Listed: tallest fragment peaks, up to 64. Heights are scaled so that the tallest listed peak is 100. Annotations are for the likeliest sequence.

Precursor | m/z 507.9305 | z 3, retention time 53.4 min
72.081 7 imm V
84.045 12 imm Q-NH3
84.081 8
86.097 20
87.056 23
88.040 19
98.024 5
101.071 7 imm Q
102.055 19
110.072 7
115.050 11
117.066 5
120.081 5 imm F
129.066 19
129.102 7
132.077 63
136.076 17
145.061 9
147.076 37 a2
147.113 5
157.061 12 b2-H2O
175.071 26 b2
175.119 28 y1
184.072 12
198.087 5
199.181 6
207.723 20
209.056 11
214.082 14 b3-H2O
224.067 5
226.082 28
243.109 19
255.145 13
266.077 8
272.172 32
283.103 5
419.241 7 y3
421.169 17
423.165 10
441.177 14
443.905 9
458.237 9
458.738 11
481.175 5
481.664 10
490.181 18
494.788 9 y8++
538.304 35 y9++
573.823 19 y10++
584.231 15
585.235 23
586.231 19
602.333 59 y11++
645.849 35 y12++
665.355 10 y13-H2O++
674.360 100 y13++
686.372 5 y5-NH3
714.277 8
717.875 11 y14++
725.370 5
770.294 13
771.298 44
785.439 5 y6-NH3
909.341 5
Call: SSGSGASSVVQRPFR
Estimated probability: 99%
Mods: none
Formula: C63H104N22O22
Calculated monoisotopic mass: 1520.7696 Da
Share of listed intensity explained: 41%
Bond coverage: 9 of 14
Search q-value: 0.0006
Protein: RNA polymerase II elongation factor ELL (Ell, O08856)
Organism: Mus musculus

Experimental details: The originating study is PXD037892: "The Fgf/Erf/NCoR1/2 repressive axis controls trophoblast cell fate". Organism: Mus musculus. Experimental condition: strain: TSGFP trophoblast stem cell line; material: trophoblast stem cells; genotype: Tbl1x-3xFlag overexpression; treatment: PD0325901; dose: 3 µM; extract: anti-FLAG co-immunoprecipitation of nuclear extract, on-bead digest; method: Q Exactive HF. Digestion of the proteins employed trypsin. Precursor fragmentation: HCD.